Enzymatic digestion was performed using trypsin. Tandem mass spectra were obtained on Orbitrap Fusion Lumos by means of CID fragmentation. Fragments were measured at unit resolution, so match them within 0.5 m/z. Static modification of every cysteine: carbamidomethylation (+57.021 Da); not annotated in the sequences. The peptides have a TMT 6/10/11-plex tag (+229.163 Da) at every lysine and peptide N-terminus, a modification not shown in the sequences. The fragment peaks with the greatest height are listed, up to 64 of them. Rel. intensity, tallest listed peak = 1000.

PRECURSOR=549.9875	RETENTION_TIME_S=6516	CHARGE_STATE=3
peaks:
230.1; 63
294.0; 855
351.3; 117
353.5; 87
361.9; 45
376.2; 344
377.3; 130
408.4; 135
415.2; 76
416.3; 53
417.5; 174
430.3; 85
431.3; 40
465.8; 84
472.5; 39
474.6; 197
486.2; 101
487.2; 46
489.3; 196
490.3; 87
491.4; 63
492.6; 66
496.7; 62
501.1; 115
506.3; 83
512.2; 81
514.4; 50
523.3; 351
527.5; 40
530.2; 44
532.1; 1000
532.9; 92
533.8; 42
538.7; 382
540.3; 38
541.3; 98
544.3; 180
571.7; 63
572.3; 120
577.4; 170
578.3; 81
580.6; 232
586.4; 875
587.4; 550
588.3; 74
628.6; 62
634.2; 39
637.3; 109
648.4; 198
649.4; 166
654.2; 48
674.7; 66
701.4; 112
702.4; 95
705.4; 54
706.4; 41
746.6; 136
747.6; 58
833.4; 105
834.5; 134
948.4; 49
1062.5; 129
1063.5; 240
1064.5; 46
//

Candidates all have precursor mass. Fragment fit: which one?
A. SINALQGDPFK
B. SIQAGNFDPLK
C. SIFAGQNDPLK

SIFAGQNDPLK (C).

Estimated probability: 99%
Annotated peaks: 294.0 -> y3++, 351.3 -> y4++, 353.5 -> b5++, 376.2 -> y1, 408.4 -> y5++ or b6-H2O++, 417.5 -> b6++, 430.3 -> b2, 474.6 -> b7++, 489.3 -> y2, 490.3 -> y2 isotope, 501.1 -> y7++, 532.1 -> b8++, 544.3 -> precursor-H2O+++, 577.4 -> b3, 578.3 -> b3 isotope, 580.6 -> b9++, 586.4 -> y3, 637.3 -> b10++, 648.4 -> b4, 701.4 -> y4, 705.4 -> b5, 833.4 -> b6, 1062.5 -> b8